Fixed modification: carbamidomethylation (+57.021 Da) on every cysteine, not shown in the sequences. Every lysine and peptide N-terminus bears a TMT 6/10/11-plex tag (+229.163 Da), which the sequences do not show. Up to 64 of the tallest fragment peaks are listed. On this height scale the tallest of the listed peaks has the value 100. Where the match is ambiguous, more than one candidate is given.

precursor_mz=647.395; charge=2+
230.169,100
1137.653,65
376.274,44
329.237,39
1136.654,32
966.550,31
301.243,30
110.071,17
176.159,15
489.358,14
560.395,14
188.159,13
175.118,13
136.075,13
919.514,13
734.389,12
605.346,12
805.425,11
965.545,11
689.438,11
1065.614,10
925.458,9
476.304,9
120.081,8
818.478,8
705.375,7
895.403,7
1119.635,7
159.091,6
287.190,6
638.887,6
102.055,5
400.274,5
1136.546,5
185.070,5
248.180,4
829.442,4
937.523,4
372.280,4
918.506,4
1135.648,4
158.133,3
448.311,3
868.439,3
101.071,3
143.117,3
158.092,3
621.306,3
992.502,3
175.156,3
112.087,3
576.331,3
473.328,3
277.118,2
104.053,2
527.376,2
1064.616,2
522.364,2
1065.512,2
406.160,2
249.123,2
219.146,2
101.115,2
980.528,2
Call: VFEEALK, 99%
Formula: C55[13C]8H102N10[15N]2O16; Calculated monoisotopic mass: 1292.7746 Da; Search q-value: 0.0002; Source protein: Myb-binding protein 1A-like protein (NEMVEDRAFT_v1g201477, A7RSJ2); Taxon: Nematostella vectensis; Residues whose order the peaks leave open: none
Ions assigned: 102.055 = imm. E | 120.081 = imm. F | 230.169 = intact tag | 301.243 = a1 | 329.237 = b1 | 376.274 = y1 | 406.160 = int(FEE) | 448.311 = a2 | 476.304 = b2 | 489.358 = y2 | 560.395 = y3 | 605.346 = b3 | 689.438 = y4 | 734.389 = b4 | 805.425 = b5 | 818.478 = y5 | 918.506 = b6 | 965.545 = y6

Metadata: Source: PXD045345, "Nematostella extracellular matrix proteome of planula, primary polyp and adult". The sample was obtained from Nematostella vectensis. Recorded for this sample: material: decellularized mesoglea (extracellular matrix). Protein cleavage by trypsin. The peptides were measured on Q Exactive.